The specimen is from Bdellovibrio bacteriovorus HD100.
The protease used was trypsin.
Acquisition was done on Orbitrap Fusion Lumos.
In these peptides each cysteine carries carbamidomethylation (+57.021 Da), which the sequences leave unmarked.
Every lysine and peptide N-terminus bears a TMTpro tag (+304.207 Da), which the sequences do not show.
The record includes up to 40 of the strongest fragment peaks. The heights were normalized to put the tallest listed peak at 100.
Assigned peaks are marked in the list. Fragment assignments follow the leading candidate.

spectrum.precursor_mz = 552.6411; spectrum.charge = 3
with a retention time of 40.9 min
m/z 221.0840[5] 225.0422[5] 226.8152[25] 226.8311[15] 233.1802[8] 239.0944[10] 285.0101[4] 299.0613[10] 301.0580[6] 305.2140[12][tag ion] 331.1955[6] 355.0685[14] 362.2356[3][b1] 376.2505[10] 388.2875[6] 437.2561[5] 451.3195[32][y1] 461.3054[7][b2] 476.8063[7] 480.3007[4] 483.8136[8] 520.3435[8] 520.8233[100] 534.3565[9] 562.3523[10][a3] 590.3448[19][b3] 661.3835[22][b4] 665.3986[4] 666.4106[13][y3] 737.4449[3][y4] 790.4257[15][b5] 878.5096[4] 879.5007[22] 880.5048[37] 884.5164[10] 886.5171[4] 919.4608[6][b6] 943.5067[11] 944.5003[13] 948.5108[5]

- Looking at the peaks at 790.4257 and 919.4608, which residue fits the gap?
  The interval measures 129.0351 and matches glutamate (E), residue mass 129.0426.

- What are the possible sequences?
  GVEAEEASQK - 99%

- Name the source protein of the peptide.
  Threonine--tRNA ligase (thrS, Q6MM39), residues 199 to 208.